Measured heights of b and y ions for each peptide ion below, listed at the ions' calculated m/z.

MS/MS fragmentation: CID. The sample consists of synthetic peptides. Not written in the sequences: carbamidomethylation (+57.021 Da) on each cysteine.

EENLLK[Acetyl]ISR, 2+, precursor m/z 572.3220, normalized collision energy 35
175.119	5	y1
259.092	3	b2
262.151	53	y2
373.135	4	b3
375.235	77	y3
386.258	1	y6 2+
443.279	6	y7 2+
486.219	9	b4
545.341	100	y4
599.304	10	b5
658.425	80	y5
769.409	10	b6
771.509	9	y6
882.493	10	b7
885.552	16	y7
969.525	6	b8

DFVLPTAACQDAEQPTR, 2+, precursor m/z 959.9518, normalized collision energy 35
362.171	17	b3
373.219	17	y3
475.255	10	b4
501.278	10	y4
630.321	5	y5
673.356	1	b6
701.358	6	y6
722.828	100	y13 2+
744.393	9	b7
779.370	59	y14 2+
815.430	9	b8
816.385	7	y7
828.904	6	y15 2+
944.443	6	y8
975.460	2	b9
1103.519	3	b10
1104.474	19	y9
1175.511	23	y10
1218.546	2	b11
1246.548	7	y11
1289.583	4	b12
1347.596	3	y12
1418.626	11	b13
1444.649	70	y13
1546.684	22	b14
1557.733	4	y14
1744.785	1	b16

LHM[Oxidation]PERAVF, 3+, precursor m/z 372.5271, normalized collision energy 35
166.086	17	y1
251.150	1	b2
312.644	2	b5 2+
390.695	1	b6 2+
426.213	6	b7 2+
475.747	100	b8 2+
492.293	2	y4

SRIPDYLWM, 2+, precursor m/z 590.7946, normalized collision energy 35
244.140	2	b2
336.138	22	y2
357.224	5	b3
423.229	2	b7 2+
449.222	4	y3
516.269	100	b8 2+
569.304	4	b5
612.285	1	y4
732.367	8	b6
824.365	5	y6
845.452	47	b7
937.449	2	y7
1031.531	20	b8

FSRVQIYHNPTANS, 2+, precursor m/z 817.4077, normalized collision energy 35
291.130	1	y3
391.209	3	b3
447.745	3	b7 2+
452.201	4	y8 2+
489.230	40	y5
490.277	9	b4
508.743	1	y9 2+
516.275	6	b8 2+
572.773	1	y10 2+
573.296	39	b9 2+
603.273	17	y6
618.336	14	b5
622.307	13	y11 2+
672.346	21	b11 2+
700.357	16	y12 2+
707.865	37	b12 2+
731.420	31	b6
740.332	17	y7
764.886	99	b13 2+
894.483	27	b7
903.396	24	y8
1016.480	6	y9
1031.542	59	b8
1144.538	1	y10
1145.585	100	b9
1243.607	3	y11